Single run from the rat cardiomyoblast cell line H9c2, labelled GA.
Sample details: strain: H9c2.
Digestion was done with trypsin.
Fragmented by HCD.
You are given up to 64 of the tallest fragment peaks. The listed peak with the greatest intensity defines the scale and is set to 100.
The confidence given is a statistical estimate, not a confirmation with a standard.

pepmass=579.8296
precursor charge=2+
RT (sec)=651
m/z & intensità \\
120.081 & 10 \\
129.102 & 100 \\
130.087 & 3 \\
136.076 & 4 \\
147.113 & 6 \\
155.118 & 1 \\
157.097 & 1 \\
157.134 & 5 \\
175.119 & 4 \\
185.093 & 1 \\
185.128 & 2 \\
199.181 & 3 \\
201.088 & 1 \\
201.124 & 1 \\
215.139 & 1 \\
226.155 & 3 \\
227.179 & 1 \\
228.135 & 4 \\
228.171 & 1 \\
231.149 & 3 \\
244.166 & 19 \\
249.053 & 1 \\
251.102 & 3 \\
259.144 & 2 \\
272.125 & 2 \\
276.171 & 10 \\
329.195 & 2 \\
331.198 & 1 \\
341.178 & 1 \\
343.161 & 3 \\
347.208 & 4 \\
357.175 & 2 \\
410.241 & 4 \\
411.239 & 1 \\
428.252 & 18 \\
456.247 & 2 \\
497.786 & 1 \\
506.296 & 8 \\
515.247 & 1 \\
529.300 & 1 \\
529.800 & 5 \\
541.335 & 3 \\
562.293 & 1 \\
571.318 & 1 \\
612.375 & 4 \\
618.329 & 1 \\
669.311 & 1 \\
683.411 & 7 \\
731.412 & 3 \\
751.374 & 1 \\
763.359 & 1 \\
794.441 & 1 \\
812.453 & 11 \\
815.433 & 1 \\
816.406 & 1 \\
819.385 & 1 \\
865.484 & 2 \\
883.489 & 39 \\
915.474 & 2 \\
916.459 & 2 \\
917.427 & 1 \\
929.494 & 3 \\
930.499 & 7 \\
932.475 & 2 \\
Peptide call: FKAEAALPSPK (prob. 99%)
Modified residues: none; Explained intensity: 81%; Backbone bonds with an ion: 10 of 10; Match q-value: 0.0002; Measured neutral mass: 1157.645 Da
Peak assignments: 129.102 [y1-H2O]; 883.489 [y9]; 244.166 [y2]; 428.252 [y4]; 812.453 [y8]; 120.081 [immonium F]; 276.171 [b2]; 506.296 [y10 2+]; 683.411 [y7]; 147.113 [y1]; 157.134 [int(AL-CO)]; 347.208 [b3]; 410.241 [y4-H2O]; 612.375 [y6]; 226.155 [y2-H2O]; 541.335 [y5]; 731.412 [b7]; 130.087 [y1-NH3]; 343.161 [int(AEAA)]; 259.144 [b2-NH3]; 272.125 [int(AEA)]; 185.128 [int(AL)]; 865.484 [y9-H2O]; 329.195 [b3-H2O]; 618.329 [b6]; 497.786 [y10-NH3 2+]; 331.198 [y3]; 201.088 [int(AE)]; 185.093 [int(PS)]; 794.441 [y8-H2O]; 571.318 [parent-NH3 2+]; 157.097 [int(PS-CO)]